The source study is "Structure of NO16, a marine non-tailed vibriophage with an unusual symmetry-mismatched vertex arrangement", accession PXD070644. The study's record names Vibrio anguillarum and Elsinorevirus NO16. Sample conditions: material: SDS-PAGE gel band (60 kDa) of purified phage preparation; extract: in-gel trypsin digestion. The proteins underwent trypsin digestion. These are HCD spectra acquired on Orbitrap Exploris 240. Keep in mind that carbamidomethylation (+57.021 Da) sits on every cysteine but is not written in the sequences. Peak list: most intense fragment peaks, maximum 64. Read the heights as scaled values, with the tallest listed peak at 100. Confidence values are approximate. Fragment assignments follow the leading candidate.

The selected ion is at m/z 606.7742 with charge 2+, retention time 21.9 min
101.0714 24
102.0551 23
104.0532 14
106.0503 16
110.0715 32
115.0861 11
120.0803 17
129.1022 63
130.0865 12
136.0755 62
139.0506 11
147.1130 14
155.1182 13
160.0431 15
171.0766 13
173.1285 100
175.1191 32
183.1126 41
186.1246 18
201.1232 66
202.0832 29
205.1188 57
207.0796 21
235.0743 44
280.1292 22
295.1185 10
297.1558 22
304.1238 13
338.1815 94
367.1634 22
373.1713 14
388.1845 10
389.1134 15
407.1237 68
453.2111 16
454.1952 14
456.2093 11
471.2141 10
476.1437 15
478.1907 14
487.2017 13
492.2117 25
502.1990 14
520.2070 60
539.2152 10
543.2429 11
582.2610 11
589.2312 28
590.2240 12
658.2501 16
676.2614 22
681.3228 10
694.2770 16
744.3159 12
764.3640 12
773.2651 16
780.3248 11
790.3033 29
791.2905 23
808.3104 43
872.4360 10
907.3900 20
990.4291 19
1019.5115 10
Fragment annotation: 106.0503 -> y1 +S; 205.1188 -> y2 +V; 235.0743 -> b2 +M[Oxidation]S; 407.1237 -> b4 +GD; 520.2070 -> b5 +L; 694.2770 -> b7 +SS; 808.3104 -> b8 +N; 907.3900 -> b9 +V; 171.0766 -> b2-CH4SO; 389.1134 -> b4-H2O; 456.2093 -> b5-CH4SO; 502.1990 -> b5-H2O; 543.2429 -> b6-CH4SO; 589.2312 -> b6-H2O; 676.2614 -> b7-H2O; 744.3159 -> b8-CH4SO; 790.3033 -> b8-H2O; 791.2905 -> b8-NH3; 990.4291 -> b10-H2O; 207.0796 -> a2; 492.2117 -> a5; 780.3248 -> a8; 373.1713 -> int. SGDL; 388.1845 -> int. SSNV; 104.0532 -> immonium M
Best hit: M[Oxidation]SGDLSSNVTVS
ID confidence: secure, 99%
Modified residues: oxidation on M1; Chemical formula: C47H81N13O22S; Precursor mass error: -0.1 ppm; Share of listed intensity explained: 39%; Bonds covered: 8 of 11; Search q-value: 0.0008; Source protein: Keratin, type II cytoskeletal 2 epidermal (KRT2, P35908); Residues: 491-502; Protein's organism: Homo sapiens; Residues whose order the peaks leave open: M1-S2, G3-D4